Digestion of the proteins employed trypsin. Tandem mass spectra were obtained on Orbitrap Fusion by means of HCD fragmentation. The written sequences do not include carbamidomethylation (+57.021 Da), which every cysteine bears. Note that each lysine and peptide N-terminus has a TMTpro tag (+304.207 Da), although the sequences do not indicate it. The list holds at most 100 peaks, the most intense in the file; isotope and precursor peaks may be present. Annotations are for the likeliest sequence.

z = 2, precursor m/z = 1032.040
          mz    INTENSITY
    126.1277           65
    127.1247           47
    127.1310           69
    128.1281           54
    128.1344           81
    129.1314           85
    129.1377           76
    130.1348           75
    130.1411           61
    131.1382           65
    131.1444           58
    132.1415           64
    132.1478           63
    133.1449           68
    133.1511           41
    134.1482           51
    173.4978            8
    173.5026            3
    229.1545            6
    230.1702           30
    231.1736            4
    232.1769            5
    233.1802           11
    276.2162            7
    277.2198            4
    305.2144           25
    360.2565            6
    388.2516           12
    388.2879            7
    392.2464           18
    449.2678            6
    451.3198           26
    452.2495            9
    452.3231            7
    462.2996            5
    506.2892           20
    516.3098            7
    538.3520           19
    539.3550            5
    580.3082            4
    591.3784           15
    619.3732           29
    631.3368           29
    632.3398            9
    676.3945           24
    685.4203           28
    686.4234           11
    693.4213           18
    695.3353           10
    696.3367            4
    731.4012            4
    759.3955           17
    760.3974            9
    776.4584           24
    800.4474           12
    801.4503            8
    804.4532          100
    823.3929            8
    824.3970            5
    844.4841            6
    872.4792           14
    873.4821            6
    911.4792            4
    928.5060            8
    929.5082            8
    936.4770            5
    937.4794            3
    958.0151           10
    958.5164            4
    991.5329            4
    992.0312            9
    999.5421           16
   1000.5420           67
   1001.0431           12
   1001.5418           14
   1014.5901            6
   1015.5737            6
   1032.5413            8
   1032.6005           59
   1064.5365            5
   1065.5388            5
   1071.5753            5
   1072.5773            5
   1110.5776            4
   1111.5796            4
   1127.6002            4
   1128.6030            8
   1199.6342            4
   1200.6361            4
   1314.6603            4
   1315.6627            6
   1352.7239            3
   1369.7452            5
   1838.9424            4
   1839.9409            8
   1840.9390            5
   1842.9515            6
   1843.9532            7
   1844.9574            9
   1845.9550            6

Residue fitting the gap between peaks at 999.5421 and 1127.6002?
Gap 128.0581: glutamine (Q), residue mass 128.0586.

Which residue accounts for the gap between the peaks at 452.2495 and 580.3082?
The distance between the peaks is 128.0587, which fits the residue mass of glutamine (Q), 128.0586.

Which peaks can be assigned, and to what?
129.1314 -> reporter ion | 128.1344 -> reporter ion | 129.1377 -> reporter ion | 130.1348 -> reporter ion | 127.1310 -> reporter ion | 133.1449 -> reporter ion | 1000.5420 -> b6-CH4SO | 126.1277 -> reporter ion | 131.1382 -> reporter ion | 132.1415 -> reporter ion | 132.1478 -> reporter ion | 130.1411 -> reporter ion | 131.1444 -> reporter ion | 128.1281 -> reporter ion | 134.1482 -> reporter ion | 127.1247 -> reporter ion | 133.1511 -> reporter ion | 631.3368 -> b3-CH4SO | 685.4203 -> y3 | 451.3198 -> y1 | 305.2144 -> tag ion | 538.3520 -> y2 | 759.3955 -> b4-CH4SO | 999.5421 -> y6 | 1001.5418 -> b6-CH4SO+i | 872.4792 -> b5-CH4SO | 800.4474 -> y4 | 686.4234 -> y3+i | 695.3353 -> b3 | 452.2495 -> b1 | 632.3398 -> b3-CH4SO+i | 760.3974 -> b4-CH4SO+i | 928.5060 -> y5 | 929.5082 -> y5+i | 823.3929 -> b4 | 801.4503 -> y4+i | 452.3231 -> y1+i | 516.3098 -> b2-CH4SO | 873.4821 -> b5-CH4SO+i | 1315.6627 -> b9-CH4SO+i | 824.3970 -> b4+i | 936.4770 -> b5 | 1072.5773 -> b7-CH4SO+i | 1071.5753 -> b7-CH4SO | 1065.5388 -> b6+i | 1064.5365 -> b6 | 539.3550 -> y2+i | 696.3367 -> b3+i | 1127.6002 -> y7 | 1314.6603 -> b9-CH4SO | 1110.5776 -> y7-NH3 | 580.3082 -> b2 | 1200.6361 -> b8-CH4SO+i | 1199.6342 -> b8-CH4SO | 1111.5796 -> y7-NH3+i | 911.4792 -> y5-NH3 | 937.4794 -> b5+i

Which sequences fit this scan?
M(+15.99)QDQLQAQDFSK
Certainty: 0.99

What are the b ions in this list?
b1, b2, b3, b4, b5 and b6.

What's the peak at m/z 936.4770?
m/z 936.4770 is labelled b5, which refers to the first 5 residues (MQDQL), charge 1+.

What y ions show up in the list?
y1, y2, y3, y4, y5, y6 and y7.